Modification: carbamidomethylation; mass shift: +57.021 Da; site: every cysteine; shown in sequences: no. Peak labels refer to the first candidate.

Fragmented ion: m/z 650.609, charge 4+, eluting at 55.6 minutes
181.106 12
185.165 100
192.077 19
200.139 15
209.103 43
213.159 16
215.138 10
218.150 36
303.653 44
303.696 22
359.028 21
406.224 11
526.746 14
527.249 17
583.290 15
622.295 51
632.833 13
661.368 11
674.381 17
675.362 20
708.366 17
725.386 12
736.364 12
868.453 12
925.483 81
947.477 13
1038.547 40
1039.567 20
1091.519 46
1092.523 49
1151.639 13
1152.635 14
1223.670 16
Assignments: 218.150 y2; 674.381 y7; 406.224 y8++; 868.453 y9; 925.483 y10; 1151.639 y12; 213.159 b2; 632.833 b11++; 200.139 y2-H2O; 185.165 a2; 1152.635 y12 13C
Peptide matches:
* IVKDNQIHMANLAIIGGHSVNGVAK (confidence 90%)
Mods: none
Formula: C113H191N35O33S
Calculated mass: 2598.4064 Da
Intensity explained: 39%
Bonds covered: 8 of 24
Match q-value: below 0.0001
Protein's organism: Streptococcus mutans
Observed mass: 2598.407 Da

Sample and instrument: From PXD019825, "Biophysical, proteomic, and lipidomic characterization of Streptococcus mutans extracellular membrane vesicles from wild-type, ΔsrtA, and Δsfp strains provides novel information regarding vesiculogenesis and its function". The biological source of the sample is Streptococcus mutans serotype C. Bligh and Dyer protein extraction, trypsin/Lys-C digestion, nanoLC on C18 with a 260 min gradient, Q Exactive HF Orbitrap, label-free, data-dependent acquisition. The sample: material: cytoplasmic membrane; medium: Terleckyj defined medium; genotype: wild type. Cleaved with trypsin. MS used: Q Exactive HF.